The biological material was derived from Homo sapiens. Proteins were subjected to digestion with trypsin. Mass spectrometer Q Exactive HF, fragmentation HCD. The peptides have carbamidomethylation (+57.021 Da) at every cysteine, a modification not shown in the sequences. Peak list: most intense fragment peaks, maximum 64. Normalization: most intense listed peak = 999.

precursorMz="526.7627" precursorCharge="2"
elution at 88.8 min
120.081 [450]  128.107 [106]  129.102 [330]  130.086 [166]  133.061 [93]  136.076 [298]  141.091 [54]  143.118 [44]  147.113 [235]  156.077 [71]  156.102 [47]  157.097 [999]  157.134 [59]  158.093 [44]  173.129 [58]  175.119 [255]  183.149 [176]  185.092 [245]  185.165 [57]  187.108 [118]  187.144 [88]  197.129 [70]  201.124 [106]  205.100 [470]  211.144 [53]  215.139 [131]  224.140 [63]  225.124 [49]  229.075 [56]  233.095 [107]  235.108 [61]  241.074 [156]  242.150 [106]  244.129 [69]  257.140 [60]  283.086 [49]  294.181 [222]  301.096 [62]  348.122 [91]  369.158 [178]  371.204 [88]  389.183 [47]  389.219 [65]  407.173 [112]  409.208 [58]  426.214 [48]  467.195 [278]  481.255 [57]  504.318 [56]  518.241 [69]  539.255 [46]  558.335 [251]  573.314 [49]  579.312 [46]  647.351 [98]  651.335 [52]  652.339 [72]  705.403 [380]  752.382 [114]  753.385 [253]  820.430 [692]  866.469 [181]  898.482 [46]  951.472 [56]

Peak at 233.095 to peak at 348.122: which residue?
Subtraction gives 115.027, which matches the residue mass of aspartate (D) (115.027).

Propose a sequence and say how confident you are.
1) TMDFGLNVR (near certain)

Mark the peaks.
{"imm F": 120.081, "y1-NH3": 158.093, "y1": 175.119, "a2": 205.100, "b2": 233.095, "b3": 348.122, "y3-NH3": 371.204, "y5": 558.335, "y6": 705.403, "y7": 820.430, "y8": 951.472}

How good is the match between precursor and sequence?
theoretical_mz=526.7633; error=-1.2 ppm.